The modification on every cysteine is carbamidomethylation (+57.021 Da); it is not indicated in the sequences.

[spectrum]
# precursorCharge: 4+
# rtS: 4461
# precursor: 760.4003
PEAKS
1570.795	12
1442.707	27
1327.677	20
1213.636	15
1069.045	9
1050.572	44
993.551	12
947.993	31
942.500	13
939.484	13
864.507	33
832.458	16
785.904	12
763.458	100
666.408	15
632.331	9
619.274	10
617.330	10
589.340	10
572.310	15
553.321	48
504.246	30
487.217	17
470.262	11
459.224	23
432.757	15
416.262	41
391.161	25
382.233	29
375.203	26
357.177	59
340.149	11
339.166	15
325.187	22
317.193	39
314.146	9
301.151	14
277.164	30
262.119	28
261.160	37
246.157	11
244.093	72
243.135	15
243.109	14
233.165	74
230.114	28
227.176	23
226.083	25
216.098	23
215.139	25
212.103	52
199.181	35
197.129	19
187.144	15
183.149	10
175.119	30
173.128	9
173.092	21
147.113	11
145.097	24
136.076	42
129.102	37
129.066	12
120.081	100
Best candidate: LFNELITAGANPNLKDNYGETPLHVAAR
P(correct): 0.99
Close rivals: none in contention
Chemical formula: C135H212N38O42; Calculated monoisotopic mass: 3037.5621 Da; Precursor mass error: +3.3 ppm; Explained intensity: 91%; Backbone bonds with an ion: 20 of 27; Protein's organism: Treponema denticola; Order taken from the database: L1-F2, I6-A8, G9-N11, P12-L14
Peak assignments: 120.081 -> immonium F, 763.458 -> y_7, 233.165 -> a_2, 244.093 -> internal-NE, 357.177 -> internal-NEL, 212.103 -> internal-NP, 553.321 -> y_5, 1050.572 -> y_10, 136.076 -> immonium Y, 416.262 -> y_4, 317.193 -> y_3, 261.160 -> b_2, 199.181 -> internal-LI-CO, 864.507 -> y_8, 947.993 -> y_17²⁺, 504.246 -> b_4, 277.164 -> y_5²⁺, 175.119 -> y_1, 382.233 -> y_7²⁺, 262.119 -> internal-FN, 230.114 -> internal-TAG, 1442.707 -> y_13, 375.203 -> b_3, 226.083 -> internal-NE-H2O, 391.161 -> internal-FNE, 215.139 -> internal-IT, 145.097 -> internal-TA-CO, 227.176 -> internal-LI, 216.098 -> internal-NE-CO, 325.187 -> internal-PNL, 173.092 -> internal-TA, 1327.677 -> y_12, 197.129 -> internal-IT-H2O, 487.217 -> b_4-NH3, 339.166 -> internal-NEL-H2O, 243.135 -> internal-EL, 666.408 -> y_6, 187.144 -> internal-IT-CO, 1213.636 -> y_11, 432.757 -> y_8²⁺, 243.109 -> internal-GAN, 301.151 -> internal-TAGA, 939.484 -> y_17-NH3²⁺, 942.500 -> b_9-NH3, 785.904 -> y_14²⁺, 993.551 -> y_9, 1570.795 -> y_14, 129.066 -> internal-AG, 470.262 -> internal-NELI, 246.157 -> y_2, 617.330 -> b_5, 632.331 -> y_17³⁺, 314.146 -> internal-AGAN, 1069.045 -> y_20²⁺

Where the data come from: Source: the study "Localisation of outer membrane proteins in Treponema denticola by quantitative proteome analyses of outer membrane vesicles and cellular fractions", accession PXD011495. The sample was taken from Treponema denticola ATCC 35405. Experimental condition: strain: ATCC 35405. Digestion enzyme: trypsin. Fragment spectra were generated by HCD and measured on Q Exactive.